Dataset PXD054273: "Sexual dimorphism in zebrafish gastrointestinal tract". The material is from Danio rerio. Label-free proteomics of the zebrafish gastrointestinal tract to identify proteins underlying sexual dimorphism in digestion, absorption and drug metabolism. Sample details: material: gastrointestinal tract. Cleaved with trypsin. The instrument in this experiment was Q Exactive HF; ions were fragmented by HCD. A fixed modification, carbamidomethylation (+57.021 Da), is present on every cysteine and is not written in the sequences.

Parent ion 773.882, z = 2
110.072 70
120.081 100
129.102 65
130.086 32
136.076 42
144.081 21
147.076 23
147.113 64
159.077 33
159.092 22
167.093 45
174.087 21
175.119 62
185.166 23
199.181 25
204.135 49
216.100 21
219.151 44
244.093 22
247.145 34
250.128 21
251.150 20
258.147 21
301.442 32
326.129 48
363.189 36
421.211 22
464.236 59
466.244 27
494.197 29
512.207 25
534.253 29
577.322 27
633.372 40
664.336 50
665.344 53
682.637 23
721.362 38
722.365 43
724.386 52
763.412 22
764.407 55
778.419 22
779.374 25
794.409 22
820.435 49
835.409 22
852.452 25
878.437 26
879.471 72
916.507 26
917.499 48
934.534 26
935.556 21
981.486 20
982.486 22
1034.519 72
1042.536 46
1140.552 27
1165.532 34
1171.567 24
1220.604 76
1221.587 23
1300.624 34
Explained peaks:
175.119: y1 +R
466.244: y3 +YQ
778.419: y6 +QAL
879.471: y7 +T
1042.536: y8 +Y
1171.567: y9 +E
1300.624: y10 +E
247.145: b2 +VF
219.151: a2
120.081: imm F
136.076: imm Y
First choice: VFEEYTQALYQR (0.99)
Modifications: none; Elemental formula: C71H103N17O22; Calculated monoisotopic mass: 1545.7464 Da; Matched intensity: 22%; Bond coverage: 7 of 11; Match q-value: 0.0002; Protein match: Thioredoxin reductase-like selenoprotein T1a (selenot1a, Q802F2); Position in protein: 52-63